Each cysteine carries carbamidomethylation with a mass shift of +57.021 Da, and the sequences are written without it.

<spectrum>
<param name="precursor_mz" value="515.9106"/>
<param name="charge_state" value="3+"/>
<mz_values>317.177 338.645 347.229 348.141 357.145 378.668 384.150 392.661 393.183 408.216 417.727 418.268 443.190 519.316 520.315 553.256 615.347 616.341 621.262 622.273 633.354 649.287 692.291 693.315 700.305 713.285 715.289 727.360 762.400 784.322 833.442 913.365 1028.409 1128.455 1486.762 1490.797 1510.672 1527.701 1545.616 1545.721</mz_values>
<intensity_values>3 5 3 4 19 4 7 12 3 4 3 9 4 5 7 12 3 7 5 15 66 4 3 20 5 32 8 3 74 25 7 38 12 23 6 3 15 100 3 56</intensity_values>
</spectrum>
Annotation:
347.229  y2 +K(lac)K
418.268  y3 +A
519.316  y4 +T
633.354  y5 +N
317.177  y5^2
762.400  y6 +E
833.442  y7 +A
553.256  b5
713.285  b6 +C
357.145  b6^2
784.322  b7 +A
392.661  b7^2
913.365  b8 +E
1128.455  b10 +NT
700.305  b12^2 +AK(lac)
615.347  y5-H2O
408.216  y7-H2O^2
348.141  b6-H2O^2
384.150  b7-NH3^2
1545.721  p
Leading candidate: IHMGNCAENTAK(lac)K
Estimated confidence: moderate
Precursor neutral mass: 1544.710 Da

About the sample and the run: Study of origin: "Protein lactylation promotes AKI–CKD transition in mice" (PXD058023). The sample was prepared from Mus musculus. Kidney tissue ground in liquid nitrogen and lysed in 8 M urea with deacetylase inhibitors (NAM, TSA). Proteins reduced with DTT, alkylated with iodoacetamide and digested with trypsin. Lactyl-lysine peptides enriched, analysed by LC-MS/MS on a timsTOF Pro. Sample details: material: kidney. Cleavage enzyme: trypsin. Measured on timsTOF Pro. Charge deconvolution was applied to those fragments whose charge was readable.